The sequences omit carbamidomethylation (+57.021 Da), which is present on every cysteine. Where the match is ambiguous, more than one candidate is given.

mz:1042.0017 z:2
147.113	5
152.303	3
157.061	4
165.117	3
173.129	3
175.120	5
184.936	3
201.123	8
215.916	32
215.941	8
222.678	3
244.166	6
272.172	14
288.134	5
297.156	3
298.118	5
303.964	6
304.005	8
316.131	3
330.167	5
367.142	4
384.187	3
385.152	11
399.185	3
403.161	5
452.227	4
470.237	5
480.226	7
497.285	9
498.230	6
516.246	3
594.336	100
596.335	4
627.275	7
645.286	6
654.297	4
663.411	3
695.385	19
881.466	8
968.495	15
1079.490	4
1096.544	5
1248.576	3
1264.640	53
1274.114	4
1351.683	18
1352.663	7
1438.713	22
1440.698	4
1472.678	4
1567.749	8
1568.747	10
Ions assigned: 175.120: y1 +R; 272.172: y2 +P; 497.285: y4 +PQ; 594.336: y5 +P; 695.385: y6 +T; 881.466: y7 +W; 968.495: y8 +S; 1096.544: y9 +Q; 1264.640: y11 +PA; 1351.683: y12 +S; 1438.713: y13 +S; 1567.749: y14 +E; 316.131: b2 +EW; 403.161: b3 +S; 516.246: b4 +L; 645.286: b5 +E; 298.118: b2-H2O; 385.152: b3-H2O; 498.230: b4-H2O; 627.275: b5-H2O; 288.134: a2; 173.129: internal SL-CO; 201.123: internal SL; 297.156: internal PAQ; 330.167: internal SLE; 384.187: internal SPAQ; 1568.747: y14 13C
Leading candidate: EWSLESSPAQSWTPPQPR
Certainty: almost certain
Formula: C93H135N25O30 | Precursor mass error: +3.9 ppm | Intensity explained: 72% | Bond coverage: 14 of 17 | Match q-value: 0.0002 | Protein: ADP-ribosylation factor GTPase-activating protein 1 (ARFGAP1, F1MI54) | Position in protein: 123-140 | Taxon: Bos taurus | Order not shown by the fragments: E1-W2, P8-A9, P15-Q16

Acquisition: The sample was taken from Bos taurus. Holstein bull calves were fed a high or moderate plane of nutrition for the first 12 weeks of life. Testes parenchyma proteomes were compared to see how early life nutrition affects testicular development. The sample: material: testes parenchyma. Cleavage enzyme: trypsin. Instrument: Q Exactive (fragmentation by HCD).